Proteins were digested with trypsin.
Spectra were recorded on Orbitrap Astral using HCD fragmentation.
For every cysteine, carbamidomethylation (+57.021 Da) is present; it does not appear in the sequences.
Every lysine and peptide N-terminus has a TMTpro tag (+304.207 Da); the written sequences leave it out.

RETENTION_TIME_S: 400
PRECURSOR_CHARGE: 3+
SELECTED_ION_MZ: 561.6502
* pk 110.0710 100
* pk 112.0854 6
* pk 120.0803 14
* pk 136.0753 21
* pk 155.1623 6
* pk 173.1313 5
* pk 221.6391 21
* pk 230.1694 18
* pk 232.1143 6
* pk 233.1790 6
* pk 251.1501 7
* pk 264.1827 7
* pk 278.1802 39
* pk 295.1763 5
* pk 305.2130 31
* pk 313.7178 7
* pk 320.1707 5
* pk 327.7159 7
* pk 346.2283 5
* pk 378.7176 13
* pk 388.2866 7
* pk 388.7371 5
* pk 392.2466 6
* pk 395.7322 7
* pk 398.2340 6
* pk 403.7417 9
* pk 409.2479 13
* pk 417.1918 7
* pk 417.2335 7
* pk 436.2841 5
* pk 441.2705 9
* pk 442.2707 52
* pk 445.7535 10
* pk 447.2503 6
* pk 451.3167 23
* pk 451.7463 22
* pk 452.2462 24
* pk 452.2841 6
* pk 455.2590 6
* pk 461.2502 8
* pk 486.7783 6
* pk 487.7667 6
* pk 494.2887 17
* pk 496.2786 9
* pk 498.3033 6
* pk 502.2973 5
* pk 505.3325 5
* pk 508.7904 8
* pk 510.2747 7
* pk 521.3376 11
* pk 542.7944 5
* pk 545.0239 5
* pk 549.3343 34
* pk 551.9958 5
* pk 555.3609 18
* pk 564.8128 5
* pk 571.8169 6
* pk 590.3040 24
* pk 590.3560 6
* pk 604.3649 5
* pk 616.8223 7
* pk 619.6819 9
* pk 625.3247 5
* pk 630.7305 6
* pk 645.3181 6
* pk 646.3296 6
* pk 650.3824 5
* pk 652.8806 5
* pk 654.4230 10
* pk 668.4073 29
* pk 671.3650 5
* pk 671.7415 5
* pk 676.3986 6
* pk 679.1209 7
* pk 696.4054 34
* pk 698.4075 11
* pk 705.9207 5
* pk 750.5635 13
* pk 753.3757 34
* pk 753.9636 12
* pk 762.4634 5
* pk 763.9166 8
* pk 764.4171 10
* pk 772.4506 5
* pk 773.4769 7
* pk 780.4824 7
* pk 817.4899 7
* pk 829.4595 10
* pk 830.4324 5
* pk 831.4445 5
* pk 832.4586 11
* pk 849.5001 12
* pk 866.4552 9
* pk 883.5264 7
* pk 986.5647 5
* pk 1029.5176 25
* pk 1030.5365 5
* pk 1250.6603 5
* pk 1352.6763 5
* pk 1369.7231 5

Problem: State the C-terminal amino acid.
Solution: Arginine, symbol R.

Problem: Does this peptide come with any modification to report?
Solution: No reportable modification.

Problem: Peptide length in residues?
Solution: Number of residues: 11.

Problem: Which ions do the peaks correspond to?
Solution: y5 at 590.3040; y6 at 753.3757; y7 at 866.4552; y8 at 1029.5176; b1 at 442.2707; b1++ at 221.6391; b2 at 555.3609; b2++ at 278.1802; b3 at 654.4230; b3++ at 327.7159; b4 at 817.4899; b4++ at 409.2479; y3-NH3 at 417.1918; immonium H at 110.0710; immonium R-NH3 at 112.0854; immonium Y at 136.0753; tag ion at 305.2130

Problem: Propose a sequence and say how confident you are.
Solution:
#1 HIVYLYGVCVR (confident, 98%)

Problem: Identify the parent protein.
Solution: Tyrosine-protein kinase JAK1 (JAK1, P23458), residues 649 to 659.